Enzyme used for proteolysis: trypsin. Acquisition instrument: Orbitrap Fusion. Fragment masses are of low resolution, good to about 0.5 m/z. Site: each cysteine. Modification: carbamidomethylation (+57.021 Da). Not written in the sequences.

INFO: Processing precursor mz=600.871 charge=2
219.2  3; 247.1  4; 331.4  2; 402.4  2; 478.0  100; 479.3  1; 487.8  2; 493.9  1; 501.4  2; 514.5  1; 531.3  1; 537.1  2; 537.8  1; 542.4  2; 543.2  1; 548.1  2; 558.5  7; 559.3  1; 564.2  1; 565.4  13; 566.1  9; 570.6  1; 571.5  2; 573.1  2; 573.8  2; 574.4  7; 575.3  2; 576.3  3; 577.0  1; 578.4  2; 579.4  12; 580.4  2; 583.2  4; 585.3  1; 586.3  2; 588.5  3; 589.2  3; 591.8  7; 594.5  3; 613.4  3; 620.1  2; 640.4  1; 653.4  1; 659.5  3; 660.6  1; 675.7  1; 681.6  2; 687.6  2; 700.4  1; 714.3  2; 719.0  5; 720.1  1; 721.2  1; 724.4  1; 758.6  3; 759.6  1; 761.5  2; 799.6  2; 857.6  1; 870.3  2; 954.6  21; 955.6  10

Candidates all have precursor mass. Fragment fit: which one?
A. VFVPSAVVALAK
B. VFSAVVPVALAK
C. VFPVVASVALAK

VFPVVASVALAK (C). Matched b and y ions: 10 for A, 9 for B and 15 for C.

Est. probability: 99%
Fragment ions:
219.2: a2+
247.1: b2+
402.4: y4+
478.0: y10++
571.5: y6-NH3+
588.5: y6+
613.4: b6+
659.5: y7+
660.6: y7+ M+1
758.6: y8+
759.6: y8+ M+1
799.6: b8+
954.6: y10+
955.6: y10+ M+1